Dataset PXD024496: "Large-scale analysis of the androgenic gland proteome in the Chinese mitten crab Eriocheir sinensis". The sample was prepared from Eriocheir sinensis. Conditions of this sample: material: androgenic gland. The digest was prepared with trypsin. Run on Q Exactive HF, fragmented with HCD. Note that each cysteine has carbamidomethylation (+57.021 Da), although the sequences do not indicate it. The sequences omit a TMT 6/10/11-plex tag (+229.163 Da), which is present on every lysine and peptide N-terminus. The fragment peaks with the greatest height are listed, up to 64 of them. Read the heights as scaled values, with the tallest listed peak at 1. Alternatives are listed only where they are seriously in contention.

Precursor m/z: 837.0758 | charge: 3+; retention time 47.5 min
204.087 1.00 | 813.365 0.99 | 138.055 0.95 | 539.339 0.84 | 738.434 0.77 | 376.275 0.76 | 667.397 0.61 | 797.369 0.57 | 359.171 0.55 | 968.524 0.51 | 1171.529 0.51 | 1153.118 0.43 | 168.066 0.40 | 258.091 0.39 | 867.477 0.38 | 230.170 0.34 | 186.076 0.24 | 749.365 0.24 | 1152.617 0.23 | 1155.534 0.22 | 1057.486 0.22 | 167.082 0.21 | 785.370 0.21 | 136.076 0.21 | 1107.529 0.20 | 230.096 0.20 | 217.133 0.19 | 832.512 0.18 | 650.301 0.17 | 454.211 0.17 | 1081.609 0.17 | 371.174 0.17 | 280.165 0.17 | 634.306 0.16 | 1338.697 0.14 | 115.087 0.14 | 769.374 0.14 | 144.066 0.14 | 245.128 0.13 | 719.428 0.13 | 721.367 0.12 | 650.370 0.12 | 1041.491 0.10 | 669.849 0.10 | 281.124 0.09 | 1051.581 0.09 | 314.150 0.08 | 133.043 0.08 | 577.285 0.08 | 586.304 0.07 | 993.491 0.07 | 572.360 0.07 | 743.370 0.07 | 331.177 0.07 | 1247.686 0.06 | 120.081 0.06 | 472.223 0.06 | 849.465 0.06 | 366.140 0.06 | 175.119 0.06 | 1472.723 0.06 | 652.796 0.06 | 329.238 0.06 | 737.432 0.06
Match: SM[+15.9949]EGYPFNPCLTEAQYK (90%); SMEGYP[+15.9949]FNPCLTEAQYK (5%)
The fragments leave the site open.
Mods: oxidation on M2
Formula: C106[13C]8H171N23[15N]2O34S2
Explained intensity: 59%
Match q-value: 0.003
Protein: Arginine kinase (Q9NH48)
Order not fixed by the main ion series: S1-G4, P6-F7, P9-C10
Labelled peaks for the first candidate: 120.081 -> immonium F; 133.043 -> immonium C(cam); 136.076 -> immonium Y; 217.133 -> internal PF-CO; 230.096 -> internal PC-CO; 230.170 -> intact tag; 245.128 -> internal PF; 258.091 -> internal PC; 359.171 -> internal PFN; 371.174 -> internal PCL; 376.275 -> y1; 472.223 -> internal PCLT; 539.339 -> y2; 586.304 -> b4-CH4SO; 650.301 -> b4; 650.370 -> y3-NH3; 667.397 -> y3; 669.849 -> y9 2+; 738.434 -> y4; 749.365 -> b5-CH4SO; 785.370 -> a5; 813.365 -> b5; 849.465 -> y5-H2O; 867.477 -> y5; 968.524 -> y6; 993.491 -> b7-CH4SO; 1057.486 -> b7; 1081.609 -> y7; 1107.529 -> b8-CH4SO; 1171.529 -> b8; 1338.697 -> y9